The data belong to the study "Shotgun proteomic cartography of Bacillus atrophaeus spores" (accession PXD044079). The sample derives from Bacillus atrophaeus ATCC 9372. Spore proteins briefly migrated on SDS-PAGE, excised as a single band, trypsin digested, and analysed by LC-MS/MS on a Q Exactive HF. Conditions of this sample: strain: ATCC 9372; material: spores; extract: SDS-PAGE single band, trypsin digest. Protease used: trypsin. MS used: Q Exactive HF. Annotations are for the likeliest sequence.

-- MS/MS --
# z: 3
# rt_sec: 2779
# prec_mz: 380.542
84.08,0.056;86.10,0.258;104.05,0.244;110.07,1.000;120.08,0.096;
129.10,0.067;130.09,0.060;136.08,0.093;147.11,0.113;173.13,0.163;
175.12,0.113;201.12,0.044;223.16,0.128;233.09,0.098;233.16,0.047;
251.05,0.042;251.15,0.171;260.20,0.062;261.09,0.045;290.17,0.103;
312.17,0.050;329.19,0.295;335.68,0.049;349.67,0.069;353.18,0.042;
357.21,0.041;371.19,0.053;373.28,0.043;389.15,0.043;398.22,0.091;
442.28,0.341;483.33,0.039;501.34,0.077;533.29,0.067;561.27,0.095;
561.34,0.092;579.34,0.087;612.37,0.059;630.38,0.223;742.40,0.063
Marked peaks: Imm-L/I (86.10), Imm-H (110.07), Imm-F (120.08), Imm-Y (136.08), y1 (175.12), a2 (223.16), b2 (251.15), y5++ (290.17), y3-NH3 (312.17), y3 (329.19), b5++ (349.67), b3 (398.22), y4 (442.28), y5 (579.34), y6 (742.40)
Candidate sequences:
  HLFYHLGPR, probability 0.99
Mods: none
Formula: C55H78N16O11
Explained intensity: 60%
Protein's organism: Bacillus atrophaeus
Precursor neutral mass: 1138.604 Da
Order not fixed by the main ion series: H1-L2, G7-P8